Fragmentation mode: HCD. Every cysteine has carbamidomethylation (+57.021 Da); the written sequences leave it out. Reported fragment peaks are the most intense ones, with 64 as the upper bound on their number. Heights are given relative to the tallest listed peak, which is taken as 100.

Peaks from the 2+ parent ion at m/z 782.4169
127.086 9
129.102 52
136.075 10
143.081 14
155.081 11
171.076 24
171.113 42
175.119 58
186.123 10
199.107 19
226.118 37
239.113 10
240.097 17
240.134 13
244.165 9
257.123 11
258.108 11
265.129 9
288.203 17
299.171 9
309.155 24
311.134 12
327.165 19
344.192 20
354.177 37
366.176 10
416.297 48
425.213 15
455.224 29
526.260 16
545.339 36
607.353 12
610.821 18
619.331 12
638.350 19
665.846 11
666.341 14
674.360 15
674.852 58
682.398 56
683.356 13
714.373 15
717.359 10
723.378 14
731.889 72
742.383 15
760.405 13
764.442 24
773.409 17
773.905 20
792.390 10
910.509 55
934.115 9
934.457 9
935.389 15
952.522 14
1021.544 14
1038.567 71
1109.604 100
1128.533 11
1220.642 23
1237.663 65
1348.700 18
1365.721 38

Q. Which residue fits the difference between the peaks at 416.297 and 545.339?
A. The gap amounts to 129.042; the matching residue is glutamate (E) at residue mass 129.043.

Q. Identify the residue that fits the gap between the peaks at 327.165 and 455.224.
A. Measured gap 128.059 versus residue mass 128.059: a match to glutamine (Q).

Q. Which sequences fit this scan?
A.
- TPQQAQEVHEKLR [very high]

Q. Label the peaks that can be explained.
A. 1109.604 = y9+; 731.889 = y12++; 1038.567 = y8+; 1237.663 = y10+; 175.119 = y1+; 674.852 = y11-NH3++; 682.398 = y5+; 910.509 = y7+; 416.297 = y3+; 171.113 = a2+; 1365.721 = y11+; 354.177 = internal PQQ; 226.118 = internal PQ; 545.339 = y4+; 455.224 = b4+; 764.442 = y6-NH3+; 309.155 = b3-H2O+; 1220.642 = y10-NH3+; 773.905 = precursor-NH3++; 199.107 = b2+; 327.165 = b3+; 610.821 = y10-NH3++; 1348.700 = y11-NH3+; 240.097 = internal QE-H2O; 288.203 = y2+; 773.409 = precursor-H2O++; 526.260 = b5+; 674.360 = y11-H2O++; 425.213 = internal PQQA; 723.378 = y12-NH3++; 1021.544 = y8-NH3+; 619.331 = y10++; 257.123 = internal QQ; 258.108 = internal QE; 366.176 = internal EVH; 299.171 = a3+